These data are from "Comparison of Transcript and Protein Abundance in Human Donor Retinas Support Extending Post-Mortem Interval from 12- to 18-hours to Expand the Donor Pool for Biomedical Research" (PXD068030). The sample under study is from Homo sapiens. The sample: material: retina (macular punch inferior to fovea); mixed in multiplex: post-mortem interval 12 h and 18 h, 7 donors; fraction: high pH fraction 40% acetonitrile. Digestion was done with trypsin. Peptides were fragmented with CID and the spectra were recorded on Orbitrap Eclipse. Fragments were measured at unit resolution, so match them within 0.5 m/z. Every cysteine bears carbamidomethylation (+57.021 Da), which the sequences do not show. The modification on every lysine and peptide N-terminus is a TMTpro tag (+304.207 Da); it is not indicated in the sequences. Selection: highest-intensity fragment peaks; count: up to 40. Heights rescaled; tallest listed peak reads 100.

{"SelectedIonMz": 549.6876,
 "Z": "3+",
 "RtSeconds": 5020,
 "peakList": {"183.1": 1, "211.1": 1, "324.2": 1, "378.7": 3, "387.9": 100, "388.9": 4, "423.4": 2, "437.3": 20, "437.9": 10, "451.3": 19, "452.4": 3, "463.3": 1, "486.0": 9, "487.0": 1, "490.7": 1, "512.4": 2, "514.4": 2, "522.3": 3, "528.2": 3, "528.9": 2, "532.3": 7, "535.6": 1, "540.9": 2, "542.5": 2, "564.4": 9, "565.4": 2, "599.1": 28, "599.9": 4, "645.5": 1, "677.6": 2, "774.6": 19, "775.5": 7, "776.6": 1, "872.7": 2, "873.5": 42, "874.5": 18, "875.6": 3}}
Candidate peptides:
- SVPWVPILK 98%
Modified residues: only the fixed ones
Chemical formula: C68[13C]14H133N13[15N]4O17
Error: -0.4 ppm
Explained intensity: 74%
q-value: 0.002
Protein match: Sialin (SLC17A5, Q9NRA2)
Position in protein: 279-287
Observed mass: 1646.041 Da
Order not fixed by the main ion series: S1-P6
Identified fragments: 451.3 y1, 564.4 y2, 486.0 b6²⁺, 599.1 b8²⁺, 387.9 y4²⁺ or b4²⁺, 437.3 b5²⁺ or y5²⁺, 774.6 y4 or b4, 873.5 b5 or y5, 452.4 y1+i, 565.4 y2+i